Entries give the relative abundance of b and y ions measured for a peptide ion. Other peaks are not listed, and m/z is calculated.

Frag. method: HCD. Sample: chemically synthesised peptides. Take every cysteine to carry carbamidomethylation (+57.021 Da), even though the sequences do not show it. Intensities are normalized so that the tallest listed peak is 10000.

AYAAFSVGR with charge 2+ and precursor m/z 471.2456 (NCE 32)
175.119,700 = y1
232.140,500 = y2
235.108,6401 = b2
283.158,300 = y5++
306.145,3301 = b3
331.209,600 = y3
377.182,500 = b4
418.241,2900 = y4
565.309,5098 = y5
636.346,5498 = y6
707.383,10000 = y7
870.447,200 = y8

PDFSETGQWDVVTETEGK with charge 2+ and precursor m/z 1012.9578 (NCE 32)
147.113,700 = y1
204.134,3701 = y2
213.087,10000 = b2
333.177,1500 = y3
360.155,4299 = b3
434.225,4399 = y4
447.187,2200 = b4
563.267,2400 = y5
576.230,1899 = b5
646.312,800 = y11++
664.315,7500 = y6
677.278,1200 = b6
734.299,400 = b7
763.383,4199 = y7
862.452,1500 = y8
977.479,2900 = y9
1048.437,500 = b9
1163.558,3401 = y10
1262.532,700 = b11
1291.616,600 = y11
1348.638,2800 = y12
1361.601,400 = b12
1449.686,2400 = y13
1578.728,600 = y14
1665.760,700 = y15
1812.829,200 = y16

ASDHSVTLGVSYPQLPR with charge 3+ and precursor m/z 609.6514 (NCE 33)
159.076,200 = b2
175.119,500 = y1
272.172,1000 = y2
305.687,2600 = y5++
385.256,1700 = y3
387.219,300 = y6++
411.162,500 = b4
434.712,400 = b9++
498.194,800 = b5
513.314,800 = y4
527.762,400 = b11++
597.263,1300 = b6
609.293,700 = b12++
610.367,10000 = y5
698.310,1300 = b7
773.430,1000 = y6
811.394,1300 = b8
860.462,2300 = y7
868.416,4099 = b9
878.455,100 = y16++
967.484,900 = b10
1016.552,400 = y9
1054.516,600 = b11

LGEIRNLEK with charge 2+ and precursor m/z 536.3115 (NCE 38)
147.113,10000 = y1
171.113,3728 = b2
276.155,1694 = y2
300.155,2881 = b3
386.737,1356 = y6++
389.239,508 = y3
413.239,339 = b4
451.259,2373 = y7++
479.769,2881 = y8++
503.282,508 = y4
569.341,2203 = b5
659.383,1864 = y5
683.383,7964 = b6
772.468,4407 = y6
796.468,2712 = b7
901.510,2034 = y7
925.510,4238 = b8
958.532,9663 = y8

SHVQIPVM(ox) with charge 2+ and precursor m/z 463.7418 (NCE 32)
166.053,10000 = y1
225.098,3601 = b2
265.122,1899 = y2
324.167,3401 = b3
331.685,200 = b6++
362.174,3601 = y3
452.225,7402 = b4
565.309,6299 = b5
662.362,400 = b6
761.430,500 = b7

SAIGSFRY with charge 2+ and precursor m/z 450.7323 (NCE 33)
159.076,1500 = b2
182.081,1300 = y1
272.160,100 = b3
338.182,200 = y2
371.698,100 = y6++
485.251,400 = y3
572.283,1400 = y4
629.304,10000 = y5
742.388,3301 = y6
813.425,200 = y7

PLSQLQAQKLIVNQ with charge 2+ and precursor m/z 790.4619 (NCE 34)
147.076,6499 = y1
211.144,7798 = b2
261.119,10000 = y2
298.176,4600 = b3
360.188,1801 = y3
426.235,7002 = b4
473.272,500 = y4
497.788,800 = b9++
521.306,1000 = y9++
539.319,4900 = b5
554.330,3999 = b10++
586.356,200 = y5
610.872,600 = b11++
667.377,4299 = b6
714.451,1801 = y6
738.414,3301 = b7
842.509,700 = y7
866.473,4700 = b8
913.547,1500 = y8
994.568,2600 = b9
1041.605,1200 = y9
1107.652,3701 = b10
1154.689,900 = y10
1220.736,2800 = b11
1319.805,1300 = b12
1369.780,1100 = y12
1433.848,400 = b13

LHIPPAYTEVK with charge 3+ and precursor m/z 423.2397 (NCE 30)
147.113,3867 = y1
231.147,533 = b4++
238.639,267 = y4++
246.181,4800 = y2
251.150,6401 = b2
279.674,667 = b5++
320.171,667 = y5++
364.234,10000 = b3
375.224,1600 = y3
461.287,3733 = b4
476.271,6001 = y4
558.340,400 = b5
577.814,667 = y10++
629.377,2000 = b6
639.335,6133 = y5
710.372,2666 = y6
807.425,267 = y7

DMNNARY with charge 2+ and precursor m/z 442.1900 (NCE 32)
182.081,1300 = y1
247.075,600 = b2
338.182,700 = y2
361.118,200 = b3
409.219,1801 = y3
523.262,3601 = y4
637.305,10000 = y5

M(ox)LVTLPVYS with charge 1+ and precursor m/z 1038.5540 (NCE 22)
261.127,700 = b2
269.113,400 = y2
360.195,1801 = b3
461.243,1700 = b4
465.234,10000 = y4
574.327,8701 = b5
578.318,1801 = y5
671.380,400 = b6
679.366,1300 = y6
770.448,1801 = b7
778.435,400 = y7
933.511,3000 = b8

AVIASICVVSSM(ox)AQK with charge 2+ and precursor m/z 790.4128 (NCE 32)
147.113,1300 = y1
171.113,5898 = b2
275.171,800 = y2
284.197,7798 = b3
346.208,1200 = y3
355.234,2400 = b4
442.266,1400 = b5
493.244,1100 = y4
513.241,1100 = y9++
580.276,2400 = y5
667.308,6001 = y6
766.376,6401 = y7
865.445,3501 = y8
1025.475,10000 = y9
1138.559,2800 = y10
1225.592,4700 = y11
1296.629,3201 = y12
1409.713,300 = y13

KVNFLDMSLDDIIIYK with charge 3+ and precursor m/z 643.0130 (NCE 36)
147.113,5400 = y1
310.176,7500 = y2
423.260,4700 = y3
489.282,2200 = b4
536.344,2900 = y4
602.366,800 = b5
649.428,1000 = y5
717.393,10000 = b6
764.455,3701 = y6
848.433,1700 = b7
879.482,6401 = y7
935.466,2100 = b8
992.566,900 = y8
1079.598,1400 = y9
1278.604,700 = b11

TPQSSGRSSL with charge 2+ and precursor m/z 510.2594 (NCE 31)
132.102,300 = y1
199.108,1801 = b2
327.166,400 = b3
459.736,10000 = y9++
519.289,1100 = y5
606.321,3201 = y6
693.353,9902 = y7
821.411,6401 = y8
918.464,1100 = y9